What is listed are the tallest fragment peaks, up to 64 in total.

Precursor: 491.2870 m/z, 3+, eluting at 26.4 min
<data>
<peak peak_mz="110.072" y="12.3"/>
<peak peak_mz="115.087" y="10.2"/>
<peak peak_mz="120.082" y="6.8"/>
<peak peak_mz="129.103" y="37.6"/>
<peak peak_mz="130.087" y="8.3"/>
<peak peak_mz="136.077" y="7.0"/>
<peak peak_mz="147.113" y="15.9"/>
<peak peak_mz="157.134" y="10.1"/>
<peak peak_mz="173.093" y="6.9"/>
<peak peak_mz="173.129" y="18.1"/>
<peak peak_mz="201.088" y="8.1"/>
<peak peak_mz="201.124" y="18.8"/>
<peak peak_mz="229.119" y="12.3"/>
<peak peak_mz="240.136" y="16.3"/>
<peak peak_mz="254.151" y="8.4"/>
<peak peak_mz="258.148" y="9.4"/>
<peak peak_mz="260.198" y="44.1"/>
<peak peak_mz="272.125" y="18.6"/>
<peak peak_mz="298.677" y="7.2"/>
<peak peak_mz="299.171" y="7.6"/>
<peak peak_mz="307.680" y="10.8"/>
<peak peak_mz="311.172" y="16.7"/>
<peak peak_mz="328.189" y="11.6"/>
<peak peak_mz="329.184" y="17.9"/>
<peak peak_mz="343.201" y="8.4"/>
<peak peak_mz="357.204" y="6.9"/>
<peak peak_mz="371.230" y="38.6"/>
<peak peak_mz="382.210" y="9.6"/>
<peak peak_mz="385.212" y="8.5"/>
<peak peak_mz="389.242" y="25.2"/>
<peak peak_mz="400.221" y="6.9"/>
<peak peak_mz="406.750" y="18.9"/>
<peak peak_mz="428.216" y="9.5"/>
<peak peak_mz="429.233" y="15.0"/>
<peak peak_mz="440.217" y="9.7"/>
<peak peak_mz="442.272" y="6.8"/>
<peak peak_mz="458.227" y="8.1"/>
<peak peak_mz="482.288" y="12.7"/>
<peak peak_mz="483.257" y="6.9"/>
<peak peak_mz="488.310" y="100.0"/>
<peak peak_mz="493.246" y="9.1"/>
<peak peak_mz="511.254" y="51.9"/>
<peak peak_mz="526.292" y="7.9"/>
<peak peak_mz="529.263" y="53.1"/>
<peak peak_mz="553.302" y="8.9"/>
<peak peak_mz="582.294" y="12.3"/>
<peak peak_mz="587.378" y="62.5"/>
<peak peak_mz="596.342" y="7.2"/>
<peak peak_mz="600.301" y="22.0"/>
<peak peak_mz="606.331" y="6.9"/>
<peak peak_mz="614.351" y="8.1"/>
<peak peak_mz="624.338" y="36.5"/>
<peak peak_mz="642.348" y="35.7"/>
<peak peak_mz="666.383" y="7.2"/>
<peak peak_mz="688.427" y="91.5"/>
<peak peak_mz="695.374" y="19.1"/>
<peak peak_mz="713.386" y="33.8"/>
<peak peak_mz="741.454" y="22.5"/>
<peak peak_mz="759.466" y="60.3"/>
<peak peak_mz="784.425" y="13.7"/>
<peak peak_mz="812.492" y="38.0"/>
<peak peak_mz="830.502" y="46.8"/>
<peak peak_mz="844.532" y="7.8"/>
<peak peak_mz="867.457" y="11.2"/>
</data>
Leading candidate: EKAEAIAATVVELK [0.99]
Mods: none
Calculated monoisotopic mass: 1470.8294 Da
Error: +6.7 ppm
Matched intensity: 83%
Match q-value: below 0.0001
Organism: Nitratidesulfovibrio vulgaris
Precursor neutral mass: 1470.839 Da
Order not fixed by the main ion series: E1-K2
Fragment assignments:
y4+ 488.31
y6+ 688.43
y5+ 587.38
y7+ 759.47
b5+ 529.26
b5-H2O+ 511.25
y8+ 830.50
y2+ 260.20
y3-H2O+ 371.23
y8-H2O+ 812.49
y1-H2O+ 129.10
b6-H2O+ 624.34
b6+ 642.35
b7+ 713.39
y3+ 389.24
y7-H2O+ 741.45
b7-H2O+ 695.37
y8-H2O++ 406.75
internal-TV 201.12
internal-AEA 272.13
internal-TV-CO 173.13
b3+ 329.18
b3-H2O+ 311.17
b2-H2O+ 240.14
y1+ 147.11
internal-TVVE 429.23
b8+ 784.43
internal-VE 229.12
internal-VVE 328.19
b9-H2O+ 867.46
b4-H2O+ 440.22
b2+ 258.15
internal-AEAI 385.21
internal-AATV 343.20
y1-NH3+ 130.09
a6+ 614.35
b4+ 458.23
internal-AE 201.09
internal-KAEA 400.22
internal-AT 173.09

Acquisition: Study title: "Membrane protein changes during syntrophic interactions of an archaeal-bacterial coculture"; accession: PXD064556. Species in the dataset: Nitratidesulfovibrio vulgaris str. Hildenborough and Methanococcus maripaludis S2. Conditions of this sample: material: whole cells; medium: CCMA medium, anaerobic, 37 °C; time: stationary phase. The proteins were cleaved with trypsin. The measurements used Orbitrap Exploris 480 as the mass spectrometer and HCD for fragmentation.